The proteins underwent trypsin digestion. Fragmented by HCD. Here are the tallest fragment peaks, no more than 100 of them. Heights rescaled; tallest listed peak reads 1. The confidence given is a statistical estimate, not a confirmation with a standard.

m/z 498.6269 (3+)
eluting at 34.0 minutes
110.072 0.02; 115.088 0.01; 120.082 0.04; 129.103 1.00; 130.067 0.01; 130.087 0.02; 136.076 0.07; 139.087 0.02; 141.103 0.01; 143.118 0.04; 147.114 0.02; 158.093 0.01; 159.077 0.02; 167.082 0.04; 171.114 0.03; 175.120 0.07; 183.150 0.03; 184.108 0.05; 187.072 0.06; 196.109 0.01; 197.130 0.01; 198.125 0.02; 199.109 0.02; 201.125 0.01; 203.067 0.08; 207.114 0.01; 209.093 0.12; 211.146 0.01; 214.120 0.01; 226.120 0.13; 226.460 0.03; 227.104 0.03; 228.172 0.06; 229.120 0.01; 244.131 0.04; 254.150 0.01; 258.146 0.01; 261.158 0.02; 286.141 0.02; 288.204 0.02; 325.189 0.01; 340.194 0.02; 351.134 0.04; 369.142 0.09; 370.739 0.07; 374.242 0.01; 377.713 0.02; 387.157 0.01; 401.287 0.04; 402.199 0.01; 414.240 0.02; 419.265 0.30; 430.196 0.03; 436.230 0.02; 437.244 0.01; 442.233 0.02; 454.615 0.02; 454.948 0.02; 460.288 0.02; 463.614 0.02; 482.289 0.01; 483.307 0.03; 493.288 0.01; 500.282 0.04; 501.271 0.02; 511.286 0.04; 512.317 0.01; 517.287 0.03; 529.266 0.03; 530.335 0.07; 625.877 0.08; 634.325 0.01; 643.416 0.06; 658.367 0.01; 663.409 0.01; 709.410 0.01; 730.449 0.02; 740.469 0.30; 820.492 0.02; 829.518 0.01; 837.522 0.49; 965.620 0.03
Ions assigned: 175.120 = y1+ +R; 288.204 = y2+ +I; 401.287 = y3+ +L; 530.335 = y4+ +E; 643.416 = y5+ +L; 740.469 = y6+ +P; 370.739 = y6++; 837.522 = y7+ +P; 419.265 = y7++; 965.620 = y8+ +K; 483.307 = y8++; 625.877 = y11++ +GEV; 460.288 = y12+++ +K; 244.131 = b2+ +DK; 430.196 = b4+ +GE; 529.266 = b5+ +V; 377.713 = b7++ +KP; 158.093 = y1-NH3+; 512.317 = y4-H2O+; 820.492 = y7-NH3+; 226.120 = b2-H2O+; 227.104 = b2-NH3+; 402.199 = a4+; 501.271 = a5+; 159.077 = int. GE-CO; 183.150 = int. PL-CO; 187.072 = int. GE; 201.125 = int. EV-CO; 211.146 = int. PL; 228.172 = int. VK; 229.120 = int. EV; 286.141 = int. GEV; 414.240 = int. KGEV; 437.244 = int. PPLE; 663.409 = int. PPLELI
Proposed peptides:
1. DKGEVKPPLELIR (0.98)
Chemical formula: C67H116N18O20
Error: -1.6 ppm
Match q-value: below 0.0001
Stretches of unproven order: G3-E4